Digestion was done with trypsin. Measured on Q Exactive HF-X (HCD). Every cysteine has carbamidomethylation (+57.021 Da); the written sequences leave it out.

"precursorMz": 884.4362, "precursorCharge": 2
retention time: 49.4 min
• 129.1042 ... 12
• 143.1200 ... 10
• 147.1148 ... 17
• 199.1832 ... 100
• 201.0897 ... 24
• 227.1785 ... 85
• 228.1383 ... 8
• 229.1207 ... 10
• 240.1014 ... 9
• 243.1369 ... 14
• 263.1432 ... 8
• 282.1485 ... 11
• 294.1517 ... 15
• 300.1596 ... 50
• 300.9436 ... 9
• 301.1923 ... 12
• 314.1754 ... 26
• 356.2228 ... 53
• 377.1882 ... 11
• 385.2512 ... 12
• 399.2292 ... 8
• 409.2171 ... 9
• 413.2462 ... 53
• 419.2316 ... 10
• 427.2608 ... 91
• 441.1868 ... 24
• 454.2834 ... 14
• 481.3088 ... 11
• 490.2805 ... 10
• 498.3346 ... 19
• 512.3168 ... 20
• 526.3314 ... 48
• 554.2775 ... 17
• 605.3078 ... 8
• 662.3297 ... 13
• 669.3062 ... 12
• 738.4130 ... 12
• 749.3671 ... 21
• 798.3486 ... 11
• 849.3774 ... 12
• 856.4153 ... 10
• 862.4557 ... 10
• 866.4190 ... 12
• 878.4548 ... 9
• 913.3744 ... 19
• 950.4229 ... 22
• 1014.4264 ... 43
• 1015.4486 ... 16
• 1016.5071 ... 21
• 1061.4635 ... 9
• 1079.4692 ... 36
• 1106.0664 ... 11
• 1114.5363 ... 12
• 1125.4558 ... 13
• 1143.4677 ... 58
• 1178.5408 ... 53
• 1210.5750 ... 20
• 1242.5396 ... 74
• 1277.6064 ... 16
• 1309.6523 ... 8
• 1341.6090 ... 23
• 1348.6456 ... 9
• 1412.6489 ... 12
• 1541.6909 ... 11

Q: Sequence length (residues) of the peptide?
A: 15 residues long.

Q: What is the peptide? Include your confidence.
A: LIEAVVETDEDLM[Oxidation]M[Oxidation]K [99%]

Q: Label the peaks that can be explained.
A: y1-H2O at 129.1042 | y1 at 147.1148 | a2 at 199.1832 | EA internal at 201.0897 | b2 at 227.1785 | VE internal at 229.1207 | IE internal at 243.1369 | EAV-H2O internal at 282.1485 | y2 at 294.1517 | EAV internal at 300.1596 | IEA internal at 314.1754 | b3 at 356.2228 | y3-CH4SO at 377.1882 | EAVV internal at 399.2292 | IEAV internal at 413.2462 | b4 at 427.2608 | y3 at 441.1868 | a5 at 498.3346 | b5 at 526.3314 | y4 at 554.2775 | y5-CH4SO at 605.3078 | y5 at 669.3062 | y6 at 798.3486 | y7-CH4SO at 849.3774 | y7 at 913.3744 | y8-CH4SO at 950.4229 | y8 at 1014.4264 | y9-CH4SO at 1079.4692 | y9-H2O at 1125.4558 | y9 at 1143.4677 | y10-CH4SO at 1178.5408 | y10 at 1242.5396 | y11-CH4SO at 1277.6064 | y11 at 1341.6090 | y12-CH4SO at 1348.6456 | y12 at 1412.6489 | y13 at 1541.6909

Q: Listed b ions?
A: b2, b3, b4 and b5.

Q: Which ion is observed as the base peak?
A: Assignment for m/z 199.1832: a2, i.e. the first 2 residues (LI), charge 1+, minus CO.

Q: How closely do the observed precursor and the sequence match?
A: Error +14.7 ppm vs. calculated m/z 884.4232.